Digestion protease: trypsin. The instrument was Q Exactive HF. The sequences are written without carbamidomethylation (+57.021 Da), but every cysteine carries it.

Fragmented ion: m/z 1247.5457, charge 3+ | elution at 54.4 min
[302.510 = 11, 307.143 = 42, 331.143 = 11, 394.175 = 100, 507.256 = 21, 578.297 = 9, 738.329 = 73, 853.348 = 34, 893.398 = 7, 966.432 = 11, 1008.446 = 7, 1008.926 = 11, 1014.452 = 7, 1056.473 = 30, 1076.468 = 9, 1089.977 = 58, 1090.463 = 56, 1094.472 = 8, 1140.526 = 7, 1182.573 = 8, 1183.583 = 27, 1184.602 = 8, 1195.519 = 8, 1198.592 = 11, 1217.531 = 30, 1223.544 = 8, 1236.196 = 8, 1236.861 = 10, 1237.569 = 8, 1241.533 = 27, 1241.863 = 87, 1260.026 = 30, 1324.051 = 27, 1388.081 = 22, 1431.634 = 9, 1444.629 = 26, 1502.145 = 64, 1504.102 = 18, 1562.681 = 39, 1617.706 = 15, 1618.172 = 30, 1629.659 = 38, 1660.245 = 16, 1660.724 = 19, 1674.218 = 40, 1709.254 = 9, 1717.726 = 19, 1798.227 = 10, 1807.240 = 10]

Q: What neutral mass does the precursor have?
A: The neutral mass is 3739.615 Da, from (m/z − 1.00728) × 3.

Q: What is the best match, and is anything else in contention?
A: CAVNYSYRPVCGSDRETYPNEQQLDCAISCK (prob. 0.99)

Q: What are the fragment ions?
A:
307.143 → y2+
331.143 → b3+
394.175 → y3+
507.256 → y4+
578.297 → y5+
738.329 → y6+
853.348 → y7+
893.398 → b15++
966.432 → y8+
1008.446 → b17++
1014.452 → b8+
1056.473 → y17++
1076.468 → y9-H2O+
1089.977 → b18++
1094.472 → b9-NH3+
1195.519 → b20++
1241.533 → parent-H2O+++
1241.863 → parent-NH3+++
1260.026 → b21++
1324.051 → b22++
1388.081 → b23++
1444.629 → b24++
1502.145 → b25++
1562.681 → y13+
1617.706 → b27++
1629.659 → b14+
1674.218 → b28++
1709.254 → b29-NH3++
1717.726 → b29++

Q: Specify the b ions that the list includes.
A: b3, b8, b14, b15, b17, b18, b20, b21, b22, b23, b24, b25, b27, b28 and b29.

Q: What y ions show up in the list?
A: y2, y3, y4, y5, y6, y7, y8, y13 and y17.

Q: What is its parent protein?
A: Kazal-like domain-containing protein (A0A7M7QMC3), residues 751 to 781 (other genes whose proteins hold it: 2).

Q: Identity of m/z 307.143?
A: m/z 307.143, ion y2+, the last 2 residues (CK), charge 1+.